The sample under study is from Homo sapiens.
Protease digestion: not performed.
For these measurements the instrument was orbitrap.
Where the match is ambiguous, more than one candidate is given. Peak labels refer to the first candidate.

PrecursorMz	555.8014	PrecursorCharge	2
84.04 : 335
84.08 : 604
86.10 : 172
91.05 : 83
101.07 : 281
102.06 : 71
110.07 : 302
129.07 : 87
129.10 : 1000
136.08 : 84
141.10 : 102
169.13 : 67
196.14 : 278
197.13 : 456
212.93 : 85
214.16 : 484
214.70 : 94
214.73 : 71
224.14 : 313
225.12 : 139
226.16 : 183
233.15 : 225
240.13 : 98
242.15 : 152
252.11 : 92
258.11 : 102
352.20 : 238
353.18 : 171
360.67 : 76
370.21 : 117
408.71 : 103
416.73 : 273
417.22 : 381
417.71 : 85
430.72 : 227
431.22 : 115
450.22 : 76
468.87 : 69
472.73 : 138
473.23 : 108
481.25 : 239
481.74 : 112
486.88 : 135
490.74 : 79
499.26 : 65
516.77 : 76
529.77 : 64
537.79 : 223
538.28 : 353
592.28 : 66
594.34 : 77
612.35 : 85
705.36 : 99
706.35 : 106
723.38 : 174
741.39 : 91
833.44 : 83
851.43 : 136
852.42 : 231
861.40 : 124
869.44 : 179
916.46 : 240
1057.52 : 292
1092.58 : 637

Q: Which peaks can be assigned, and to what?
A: 233.15 y(2) +TL, 612.35 y(5) +KNH, 869.44 y(7) +QE, 242.15 b(2) +QL, 370.21 b(3) +Q, 499.26 b(4) +E, 741.39 b(6) +KN, 594.34 y(5)-H2O, 851.43 y(7)-H2O, 852.42 y(7)-NH3, 224.14 b(2)-H2O, 225.12 b(2)-NH3, 352.20 b(3)-H2O, 353.18 b(3)-NH3, 481.25 b(4)-H2O, 723.38 b(6)-H2O, 430.72 b(7)-H2O++, 431.22 b(7)-NH3++, 481.74 b(8)-NH3++, 101.07 a(1), 214.16 a(2), 84.04 imm E-H2O, 84.08 imm K-NH3, 86.10 imm L/I, 102.06 imm E, 110.07 imm H

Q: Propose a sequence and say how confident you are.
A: QLQEKNHTL
Estimated probability: 0.98

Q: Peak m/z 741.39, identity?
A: m/z 741.39 is b(6): the first 6 residues (QLQEKN), charge 1+.

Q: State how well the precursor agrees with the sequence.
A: The theoretical value, m/z 555.7987, yields a relative error of +4.8 ppm.

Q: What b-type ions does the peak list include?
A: b2, b3, b4 and b6.